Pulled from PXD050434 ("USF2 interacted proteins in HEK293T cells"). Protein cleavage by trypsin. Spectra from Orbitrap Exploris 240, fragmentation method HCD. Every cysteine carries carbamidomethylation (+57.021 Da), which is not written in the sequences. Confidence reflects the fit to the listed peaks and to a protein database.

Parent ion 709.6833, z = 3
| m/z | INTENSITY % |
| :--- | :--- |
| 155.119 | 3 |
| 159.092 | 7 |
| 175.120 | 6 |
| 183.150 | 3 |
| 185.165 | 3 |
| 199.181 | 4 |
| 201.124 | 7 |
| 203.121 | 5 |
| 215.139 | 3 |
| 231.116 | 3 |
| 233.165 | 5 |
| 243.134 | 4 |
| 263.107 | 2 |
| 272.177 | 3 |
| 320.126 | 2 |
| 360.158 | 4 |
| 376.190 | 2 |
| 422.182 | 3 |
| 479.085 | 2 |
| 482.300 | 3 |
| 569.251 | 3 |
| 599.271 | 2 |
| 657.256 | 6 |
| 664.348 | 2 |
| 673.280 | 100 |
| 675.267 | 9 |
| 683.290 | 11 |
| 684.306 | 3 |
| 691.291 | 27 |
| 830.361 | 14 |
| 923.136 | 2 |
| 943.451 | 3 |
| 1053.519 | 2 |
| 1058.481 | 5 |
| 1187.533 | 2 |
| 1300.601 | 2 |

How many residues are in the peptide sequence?
18 amino acid residues.

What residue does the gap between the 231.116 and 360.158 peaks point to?
Delta = 129.042; match: glutamate (E) (residue mass 129.043).

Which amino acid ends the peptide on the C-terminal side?
The residue is arginine (R).

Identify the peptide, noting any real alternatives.
VMELLGPSLEDLFNFCSR - near certain

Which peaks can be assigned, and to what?
830.361 is y6, 683.290 is y5, 175.120 is y1, 1058.481 is y8, 203.121 is a2, 360.158 is b3, 569.251 is y4, 231.116 is b2, 422.182 is y3, 943.451 is y7, 1187.533 is y9, 1300.601 is y10, 376.190 is int(DLF)

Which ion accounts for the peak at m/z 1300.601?
At m/z 1300.601: y10, corresponding to the last 10 residues (LEDLFNFCSR), charge 1+.

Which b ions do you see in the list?
b2 and b3.

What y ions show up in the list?
y1, y3, y4, y5, y6, y7, y8, y9 and y10.

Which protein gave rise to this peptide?
Casein kinase I isoform delta (CSNK1D, P48730), residues 81 to 98; the same sequence is also encoded elsewhere (other genes: 1).